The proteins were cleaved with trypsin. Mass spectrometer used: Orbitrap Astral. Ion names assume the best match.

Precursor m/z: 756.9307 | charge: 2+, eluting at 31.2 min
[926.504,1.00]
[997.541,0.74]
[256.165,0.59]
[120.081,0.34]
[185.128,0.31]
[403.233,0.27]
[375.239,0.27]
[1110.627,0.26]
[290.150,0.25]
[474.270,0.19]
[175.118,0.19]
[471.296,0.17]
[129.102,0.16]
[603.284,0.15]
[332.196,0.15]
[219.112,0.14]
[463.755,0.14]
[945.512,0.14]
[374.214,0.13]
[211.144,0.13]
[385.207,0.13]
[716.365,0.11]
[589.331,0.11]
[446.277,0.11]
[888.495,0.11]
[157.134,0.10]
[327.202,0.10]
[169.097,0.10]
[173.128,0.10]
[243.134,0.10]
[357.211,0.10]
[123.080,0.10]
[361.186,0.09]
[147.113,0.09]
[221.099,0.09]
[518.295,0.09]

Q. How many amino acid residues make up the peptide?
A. Peptide length = 15 residues.

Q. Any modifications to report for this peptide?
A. No modifications to list.

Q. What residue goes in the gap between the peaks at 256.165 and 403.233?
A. gap=147.068; residue=phenylalanine (F); residue mass=147.068

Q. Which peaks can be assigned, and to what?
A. y9 at 926.504, y10 at 997.541, b3 at 256.165, Imm-F at 120.081, b2 at 185.128, b4 at 403.233, a4 at 375.239, y11 at 1110.627, internal AAF at 290.150, y1 at 175.118, y6 at 603.284, internal AFI at 332.196, internal AF at 219.112, y9++ at 463.755, y3 at 374.214, internal PL at 211.144, y7 at 716.365, a2 at 157.134, internal AP at 169.097

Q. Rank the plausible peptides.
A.
* LAAFIAPLIGGDAQR	99%
Probably mixed in: AALEIAGWLASGQVK, 2+, precursor 757.42. Ions: y1 at 147.113, b4 at 385.207, y5 at 518.295, y6 at 589.331, y8 at 888.495, y9 at 945.512